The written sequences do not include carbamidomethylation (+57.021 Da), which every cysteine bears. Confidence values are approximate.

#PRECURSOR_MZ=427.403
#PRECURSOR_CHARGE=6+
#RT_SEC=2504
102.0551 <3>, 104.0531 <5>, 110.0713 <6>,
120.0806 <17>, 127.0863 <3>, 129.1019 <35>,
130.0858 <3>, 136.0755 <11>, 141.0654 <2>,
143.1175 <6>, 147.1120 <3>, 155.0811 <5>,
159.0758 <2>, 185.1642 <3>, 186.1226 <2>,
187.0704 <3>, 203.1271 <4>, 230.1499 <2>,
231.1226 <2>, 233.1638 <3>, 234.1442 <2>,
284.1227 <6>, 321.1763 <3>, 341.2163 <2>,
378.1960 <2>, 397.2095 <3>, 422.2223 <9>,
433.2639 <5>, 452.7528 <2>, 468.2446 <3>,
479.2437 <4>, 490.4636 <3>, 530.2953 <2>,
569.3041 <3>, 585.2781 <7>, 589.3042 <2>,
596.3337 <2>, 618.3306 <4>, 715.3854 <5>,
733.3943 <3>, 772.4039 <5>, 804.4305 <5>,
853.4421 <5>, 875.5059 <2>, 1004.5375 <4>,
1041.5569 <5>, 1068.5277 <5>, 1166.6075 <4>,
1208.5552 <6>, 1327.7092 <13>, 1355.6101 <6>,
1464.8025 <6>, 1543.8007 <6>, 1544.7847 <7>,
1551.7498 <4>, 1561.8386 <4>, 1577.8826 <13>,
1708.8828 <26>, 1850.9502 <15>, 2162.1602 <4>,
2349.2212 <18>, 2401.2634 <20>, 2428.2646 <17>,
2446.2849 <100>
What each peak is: {"imm(M)": 104.0531, "imm(H)": 110.0713, "y1-H2O": 129.1019, "y1-NH3": 130.0858, "imm(Y)": 136.0755, "y1": 147.1120, "b3++": 203.1271, "y5": 585.2781, "y22-H2O": 2428.2646, "y22": 2446.2849}
Peptide: IYKKGDIVDIKGMGTVQKGM(ox)PHK
Conf.: low, 55%

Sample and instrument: Source species: Mus musculus. Conditions of this sample: extract: 80% acetonitrile supernatant, HLB solid phase extraction, reduced and alkylated peptides. Note that the peptides were measured with no protease digestion. Analysis was carried out on Q Exactive.